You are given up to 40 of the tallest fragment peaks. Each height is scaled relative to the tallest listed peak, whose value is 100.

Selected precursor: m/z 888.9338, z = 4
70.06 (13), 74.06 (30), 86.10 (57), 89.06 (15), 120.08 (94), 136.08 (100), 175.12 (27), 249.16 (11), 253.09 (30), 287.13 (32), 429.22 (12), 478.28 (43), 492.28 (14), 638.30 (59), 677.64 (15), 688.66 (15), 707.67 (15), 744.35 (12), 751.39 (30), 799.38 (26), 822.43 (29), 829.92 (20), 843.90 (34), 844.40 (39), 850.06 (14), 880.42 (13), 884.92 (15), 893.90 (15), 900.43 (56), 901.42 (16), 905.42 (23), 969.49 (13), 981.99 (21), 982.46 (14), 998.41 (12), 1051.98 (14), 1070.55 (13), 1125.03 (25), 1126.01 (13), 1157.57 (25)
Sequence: DHASVQINVGHLDENGIYTGQFSTFALC[+57.0215]GFVR
Confidence: 0.90
Mods: carbamidomethylation on C28 | Monoisotopic mass: 3551.6892 Da | Error: +4.8 ppm | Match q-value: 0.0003 | Protein match: 40S ribosomal protein S21 (L484_023537, W9R6P8)
Assigned peaks: 136.08: imm. Y, 120.08: imm. F, 638.30: y5, 86.10: imm. L/I, 900.43: b17^2, 478.28: y4, 844.40: b16^2+i, 843.90: b16^2, 287.13: internal-TGQ, 74.06: imm. T, 253.09: b2, 751.39: y6, 822.43: y7, 175.12: y1, 799.38: b22^3, 1157.57: y10, 1125.03: b21^2, 981.99: b18^2, 707.67: b20^3, 688.66: b19^3, 969.49: y8, 1070.55: y9

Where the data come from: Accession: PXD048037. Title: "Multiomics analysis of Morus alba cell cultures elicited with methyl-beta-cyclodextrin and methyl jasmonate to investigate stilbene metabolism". The sample was obtained from Morus alba. The sample: material: suspension culture cells; extract: total protein, phenol extraction, tryptic digest; treatment: control (unelicited); time: 72 h. Peptides were produced with trypsin as the protease. Precursors were fragmented using CID; instrument: 6550 iFunnel Q-TOF LC/MS.